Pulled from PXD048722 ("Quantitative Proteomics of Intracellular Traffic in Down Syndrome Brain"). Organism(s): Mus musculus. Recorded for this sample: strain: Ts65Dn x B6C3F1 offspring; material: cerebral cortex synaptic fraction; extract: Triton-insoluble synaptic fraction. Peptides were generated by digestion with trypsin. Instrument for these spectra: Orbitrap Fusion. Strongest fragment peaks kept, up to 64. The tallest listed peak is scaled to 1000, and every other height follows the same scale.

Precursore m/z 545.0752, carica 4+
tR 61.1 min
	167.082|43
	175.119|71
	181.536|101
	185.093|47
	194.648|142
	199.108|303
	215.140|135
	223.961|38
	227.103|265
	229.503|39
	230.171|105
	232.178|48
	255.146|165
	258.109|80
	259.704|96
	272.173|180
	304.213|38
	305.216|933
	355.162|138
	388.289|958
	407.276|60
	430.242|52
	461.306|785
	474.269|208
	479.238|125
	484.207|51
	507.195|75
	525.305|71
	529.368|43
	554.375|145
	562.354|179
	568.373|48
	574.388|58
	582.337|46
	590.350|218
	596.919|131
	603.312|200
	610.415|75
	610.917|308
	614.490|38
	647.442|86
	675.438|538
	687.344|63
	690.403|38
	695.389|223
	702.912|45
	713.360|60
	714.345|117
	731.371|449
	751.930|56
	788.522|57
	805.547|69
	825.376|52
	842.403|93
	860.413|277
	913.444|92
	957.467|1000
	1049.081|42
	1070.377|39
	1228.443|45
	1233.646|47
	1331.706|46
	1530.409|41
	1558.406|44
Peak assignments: y1 +R 175.119, y2 +P 272.173, y4 +TT 474.269, y5 +E 603.312, y6 +Q 731.371, y7 +E 860.413, y8 +P 957.467, y8(2+) 479.238, y9(2+) +K(tmtpro) 695.389, y10(2+) +L 751.930, b3 +IK(tmtpro)E 675.438, b4 +L 788.522, b5(2+) +K(tmtpro) 610.917, y2-NH3 255.146, y6-H2O 713.360, y6-NH3 714.345, y7-H2O 842.403, b2-NH3 529.368, a3 647.442, internal-TP 199.108, internal-PE 227.103, internal-EQ 258.109, internal-PEQ 355.162, internal-PEQE 484.207, internal-K(tmtpro)E 562.354, tag ion 305.216
Likeliest peptide: IK(tmtpro)ELK(tmtpro)PEQETTPR
Certainty: high
Calculated mass: 2176.2713 Da
Mass error: +0.2 ppm
Matched intensity: 59%
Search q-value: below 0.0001
Neutral mass: 2176.272 Da